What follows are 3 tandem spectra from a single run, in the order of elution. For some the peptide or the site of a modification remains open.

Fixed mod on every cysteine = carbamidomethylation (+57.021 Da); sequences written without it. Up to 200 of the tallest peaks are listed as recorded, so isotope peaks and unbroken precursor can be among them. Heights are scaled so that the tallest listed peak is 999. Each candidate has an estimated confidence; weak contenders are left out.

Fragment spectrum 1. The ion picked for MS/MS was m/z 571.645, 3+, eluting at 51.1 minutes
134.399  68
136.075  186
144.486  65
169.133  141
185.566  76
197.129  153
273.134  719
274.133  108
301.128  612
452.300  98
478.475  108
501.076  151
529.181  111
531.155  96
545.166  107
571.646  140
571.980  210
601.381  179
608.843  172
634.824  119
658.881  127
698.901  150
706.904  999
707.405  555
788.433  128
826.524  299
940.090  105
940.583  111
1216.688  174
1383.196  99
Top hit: HYPVFENPKQGKLR (90%)
Mods: none
Ions assigned:
m/z 136.075: Y immonium
m/z 169.133: internal-PV-CO
m/z 197.129: internal-PV
m/z 273.134: a2+
m/z 301.128: b2+
m/z 571.646: p+++
m/z 571.980: p+++ 13C
m/z 601.381: y5+
m/z 608.843: y10++
m/z 706.904: y12++
m/z 707.405: y12++ 13C
m/z 788.433: y13++
m/z 826.524: y7+
m/z 1216.688: y10+

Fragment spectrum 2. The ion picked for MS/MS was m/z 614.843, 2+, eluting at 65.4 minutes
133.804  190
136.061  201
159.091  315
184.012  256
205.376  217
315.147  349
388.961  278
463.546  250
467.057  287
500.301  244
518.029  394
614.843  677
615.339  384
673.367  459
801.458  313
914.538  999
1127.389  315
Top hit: WQLKANEALR (90%)
Mods: none
Ions assigned:
m/z 159.091: W immonium
m/z 315.147: b2+
m/z 614.843: p++
m/z 615.339: p++ 13C
m/z 673.367: y6+
m/z 801.458: y7+
m/z 914.538: y8+

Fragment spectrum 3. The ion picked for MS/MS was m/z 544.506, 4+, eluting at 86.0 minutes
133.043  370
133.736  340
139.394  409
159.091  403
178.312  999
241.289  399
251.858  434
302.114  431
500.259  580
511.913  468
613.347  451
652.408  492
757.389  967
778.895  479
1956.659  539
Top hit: CQKICDQWDALGSLTHSR (60%); else something else (40%)
Ions assigned:
m/z 133.043: a1+
m/z 159.091: W immonium
m/z 500.259: y4+
m/z 613.347: y5+
m/z 757.389: y7+

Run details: Sampled organism(s): Homo sapiens. Sample conditions: strain: U2OS; material: cells; genotype: HPF1 knockout; treatment: hydrogen peroxide; dose: 2 mM; time: 10 min; extract: whole cell lysate, mono-ADP-ribose peptide enrichment. Protease: trypsin. Acquisition details: instrument Orbitrap Fusion Lumos, fragmentation HCD.